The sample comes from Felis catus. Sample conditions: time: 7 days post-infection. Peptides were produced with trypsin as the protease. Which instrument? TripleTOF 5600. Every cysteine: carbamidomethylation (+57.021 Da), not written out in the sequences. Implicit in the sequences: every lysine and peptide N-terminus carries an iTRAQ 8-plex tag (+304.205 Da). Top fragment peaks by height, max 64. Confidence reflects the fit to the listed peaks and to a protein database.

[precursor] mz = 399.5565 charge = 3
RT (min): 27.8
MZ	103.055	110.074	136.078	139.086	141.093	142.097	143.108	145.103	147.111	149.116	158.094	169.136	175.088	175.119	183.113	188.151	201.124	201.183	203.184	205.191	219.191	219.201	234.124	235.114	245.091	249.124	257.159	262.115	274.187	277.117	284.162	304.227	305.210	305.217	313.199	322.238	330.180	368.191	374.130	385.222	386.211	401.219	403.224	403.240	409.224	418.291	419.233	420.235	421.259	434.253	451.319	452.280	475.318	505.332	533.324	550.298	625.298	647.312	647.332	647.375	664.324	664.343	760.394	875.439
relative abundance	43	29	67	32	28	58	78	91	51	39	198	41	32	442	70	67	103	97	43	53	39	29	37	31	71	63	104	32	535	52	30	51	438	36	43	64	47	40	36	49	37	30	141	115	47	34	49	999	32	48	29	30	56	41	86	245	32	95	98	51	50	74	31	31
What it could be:
#1 DLNFEVR 99%
Molecular formula: C46[13C]7H85N14[15N]O16
Precursor error: -2.3 ppm
Bond coverage: 6 of 6
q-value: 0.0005
Protein: ATP binding cassette subfamily D member 3 (ABCD3, A0ABI7Y4W8)
Neutral mass: 1195.648 Da
What each peak is: 175.12 y_1, 274.19 y_2, 403.22 y_3, 550.30 y_4, 664.34 y_5, 420.24 b_1, 533.32 b_2, 647.38 b_3, 158.09 y_1-17, 257.16 y_2-17, 385.22 y_3-18, 386.21 y_3-17, 647.31 y_5-17, 760.39 y_6-17, 505.33 a_2, 249.12 int. FE-28, 277.12 int. FE, 305.21 intact tag